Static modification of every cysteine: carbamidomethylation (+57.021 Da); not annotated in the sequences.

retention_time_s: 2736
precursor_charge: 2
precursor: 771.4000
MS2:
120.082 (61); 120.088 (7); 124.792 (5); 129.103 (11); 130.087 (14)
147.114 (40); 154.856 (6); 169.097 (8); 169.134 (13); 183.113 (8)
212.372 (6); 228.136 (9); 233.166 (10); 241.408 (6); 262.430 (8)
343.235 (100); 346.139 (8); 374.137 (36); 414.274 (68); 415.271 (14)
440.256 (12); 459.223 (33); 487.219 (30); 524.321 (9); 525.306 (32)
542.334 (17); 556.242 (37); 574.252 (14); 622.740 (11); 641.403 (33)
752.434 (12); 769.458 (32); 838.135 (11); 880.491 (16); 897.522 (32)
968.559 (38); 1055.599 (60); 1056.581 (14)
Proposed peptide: (pyro)-QDFLSAQQVQAPVK
Probability: 90%
Also possible: none close
Modified residues: cyclisation to pyroglutamate on the N-terminus; Monoisotopic mass: 1540.7886 Da; Mass error: -2.0 ppm; Matched intensity: 81%; Cleavages seen: 10 of 13; From protein: Protein-arginine deiminase type-4 (PADI4, Q9UM07); Residues: 448-461; Species: Homo sapiens; Precursor neutral mass: 1540.785 Da; Order taken from the database: Q1-F3, P12-V13
Fragment matches:
- Imm-F, 120.082
- y1-H2O, 129.103
- y1-NH3, 130.087
- y1, 147.114
- int AP, 169.097
- int QV, 228.136
- y3, 343.235
- a3, 346.139
- b3, 374.137
- y4, 414.274
- b4, 487.219
- y5-NH3, 525.306
- y5, 542.334
- b5-H2O, 556.242
- b5, 574.252
- y6, 641.403
- y7-NH3, 752.434
- y7, 769.458
- y8-NH3, 880.491
- y8, 897.522
- y9, 968.559
- y10, 1055.599

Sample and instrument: Derived from Homo sapiens. Spectra were acquired by HCD fragmentation.